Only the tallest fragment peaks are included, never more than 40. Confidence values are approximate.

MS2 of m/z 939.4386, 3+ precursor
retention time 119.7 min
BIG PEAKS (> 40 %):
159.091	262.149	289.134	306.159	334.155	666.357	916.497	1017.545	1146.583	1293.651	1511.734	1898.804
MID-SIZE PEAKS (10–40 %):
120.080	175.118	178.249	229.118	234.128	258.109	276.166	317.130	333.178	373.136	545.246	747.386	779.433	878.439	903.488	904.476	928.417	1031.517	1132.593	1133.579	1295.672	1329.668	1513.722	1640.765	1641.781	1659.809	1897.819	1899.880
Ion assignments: y1 175.118 | y2 276.166 | y5 666.357 | y6 779.433 | y7 916.497 | y8 1017.545 | y9 1146.583 | y10 1293.651 | y12 1511.734 | y13 1640.765 | b2 334.155 | a2 306.159 | internal-LD 229.118 | internal-EQ 258.109 | internal-DEQ 373.136 | imm F 120.080 | imm W 159.091 | y13 M+1 1641.781
Best candidate: WFLDEQVEEESMFETHINYLTR
Probability correct: 99%
Runners-up: none
PTMs: none
Chemical formula: C127H182N30O41S
Error: +5.0 ppm
Share of listed intensity explained: 56%
Source protein: Bacterial non-heme ferritin (ftnA, Q99SZ3)
Observed mass: 2815.294 Da
Residues whose order the peaks leave open: W1-F2, L3-E9, S11-M12, N18-L20

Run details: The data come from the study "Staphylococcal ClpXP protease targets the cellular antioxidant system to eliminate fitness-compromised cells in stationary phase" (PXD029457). Sample: Staphylococcus aureus. 100 µg protein reduced (DTT), alkylated (iodoacetamide), trypsin digested, C18 cleaned; 500 ng on 50 cm PepMap C18 nanoLC, 155 min gradient; Orbitrap Fusion Lumos DDA, HCD, MS1 120k, MS2 30k. For digestion, trypsin was used. MS/MS acquired on Orbitrap Fusion Lumos.